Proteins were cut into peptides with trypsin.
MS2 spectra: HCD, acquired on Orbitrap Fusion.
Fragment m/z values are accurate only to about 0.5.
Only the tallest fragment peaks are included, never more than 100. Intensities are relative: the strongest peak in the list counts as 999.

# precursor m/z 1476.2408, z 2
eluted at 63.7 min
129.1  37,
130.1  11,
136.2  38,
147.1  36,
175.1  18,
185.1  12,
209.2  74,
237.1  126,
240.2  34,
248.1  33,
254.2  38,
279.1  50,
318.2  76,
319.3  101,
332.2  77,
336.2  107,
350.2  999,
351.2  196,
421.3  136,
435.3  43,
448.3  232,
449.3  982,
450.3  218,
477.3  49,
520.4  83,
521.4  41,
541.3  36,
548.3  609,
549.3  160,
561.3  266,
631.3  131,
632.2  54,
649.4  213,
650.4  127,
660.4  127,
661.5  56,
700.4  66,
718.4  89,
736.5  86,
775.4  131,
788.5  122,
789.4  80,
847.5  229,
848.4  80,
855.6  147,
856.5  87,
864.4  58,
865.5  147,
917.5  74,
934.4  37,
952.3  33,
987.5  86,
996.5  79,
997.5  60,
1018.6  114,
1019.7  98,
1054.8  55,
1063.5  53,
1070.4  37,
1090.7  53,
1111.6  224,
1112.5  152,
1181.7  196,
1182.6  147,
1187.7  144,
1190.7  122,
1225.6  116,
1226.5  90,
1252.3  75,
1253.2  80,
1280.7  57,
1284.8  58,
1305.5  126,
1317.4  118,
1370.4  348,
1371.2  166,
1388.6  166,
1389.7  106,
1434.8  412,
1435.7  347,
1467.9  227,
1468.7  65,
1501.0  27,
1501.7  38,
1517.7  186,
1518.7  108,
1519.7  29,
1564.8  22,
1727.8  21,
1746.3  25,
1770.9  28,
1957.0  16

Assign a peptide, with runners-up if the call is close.
VIHVVTSEMDNYEPGVYTEKVLEATK
Confidence: high, 99%

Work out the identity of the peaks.
147.1 → y1
248.1 → y2
319.3 → y3
448.3 → y4
561.3 → y5
660.4 → y6
788.5 → y7
917.5 → y8
1018.6 → y9
1181.7 → y10
1280.7 → y11
1434.8 → y13
1252.3 → y22(2+)
1370.4 → y24(2+)
350.2 → b3
449.3 → b4
548.3 → b5
649.4 → b6
736.5 → b7
865.5 → b8
996.5 → b9
1111.6 → b10
1225.6 → b11
1388.6 → b12
1517.7 → b13
1770.9 → b16
1317.4 → b23(2+)
129.1 → y1-H2O
332.2 → b3-H2O
631.3 → b6-H2O
847.5 → b8-H2O
185.1 → a2
421.3 → a4
520.4 → a5
718.4 → b7-H2O or y13(2+)
136.2 → imm(Y)
351.2 → b3 iso1
450.3 → b4 iso1
549.3 → b5 iso1
632.2 → b6-H2O iso1
661.5 → y6 iso1
789.4 → y7 iso1
997.5 → b9 iso1
1112.5 → b10 iso1
1182.6 → y10 iso1
1226.5 → b11 iso1
1389.7 → b12 iso1
1435.7 → y13 iso1
1518.7 → b13 iso1

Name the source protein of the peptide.
Catenin alpha-1 (Ctnna1, P26231), residues 552 to 577.

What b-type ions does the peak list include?
b3, b4, b5, b6, b7, b8, b9, b10, b11, b12, b13, b16 and b23.

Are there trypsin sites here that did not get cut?
Uncut after K20; total 1.